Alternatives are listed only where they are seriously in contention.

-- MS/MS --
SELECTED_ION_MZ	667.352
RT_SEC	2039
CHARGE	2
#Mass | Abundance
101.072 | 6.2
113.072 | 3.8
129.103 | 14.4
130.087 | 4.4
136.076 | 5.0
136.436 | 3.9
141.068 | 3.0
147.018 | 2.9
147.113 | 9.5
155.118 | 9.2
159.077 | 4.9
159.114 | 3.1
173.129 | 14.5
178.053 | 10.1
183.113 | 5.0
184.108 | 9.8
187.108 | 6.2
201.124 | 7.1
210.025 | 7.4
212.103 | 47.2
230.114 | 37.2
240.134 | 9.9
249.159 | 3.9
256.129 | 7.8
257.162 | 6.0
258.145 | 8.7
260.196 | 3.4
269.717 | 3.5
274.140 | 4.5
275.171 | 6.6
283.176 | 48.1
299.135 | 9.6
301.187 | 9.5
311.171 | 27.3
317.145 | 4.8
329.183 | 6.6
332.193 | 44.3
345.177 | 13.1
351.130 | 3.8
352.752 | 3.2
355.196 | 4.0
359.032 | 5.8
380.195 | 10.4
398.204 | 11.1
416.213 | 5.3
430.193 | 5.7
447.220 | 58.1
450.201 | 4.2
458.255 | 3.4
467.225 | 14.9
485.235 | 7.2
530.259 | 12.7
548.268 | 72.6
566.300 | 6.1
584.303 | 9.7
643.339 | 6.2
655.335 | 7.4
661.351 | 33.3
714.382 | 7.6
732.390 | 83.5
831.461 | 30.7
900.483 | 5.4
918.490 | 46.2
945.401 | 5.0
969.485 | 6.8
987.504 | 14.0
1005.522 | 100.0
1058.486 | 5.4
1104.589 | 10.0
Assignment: KEASSSKTVPDGK - 98%
Modifications: none
Explained intensity: 31%
Bond coverage: 6 of 12
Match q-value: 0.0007
Protein: Splicing factor, suppressor of white-apricot homolog (SFSWAP, Q12872)
Protein's organism: Homo sapiens
Fragment matches:
ion	m/z
y1-H2O	129.10
y1-NH3	130.09
y1	147.11
y2-NH3	187.11
b2-H2O	240.13
b2	258.15
a3	301.19
b3-H2O	311.17
b3	329.18
b4-H2O	398.20
b4	416.21
b5-H2O	485.24
y8	831.46
b9-H2O	900.48
b9	918.49
y10-H2O	987.50
y10	1005.52

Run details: Digested with trypsin. These are HCD spectra acquired on Q Exactive.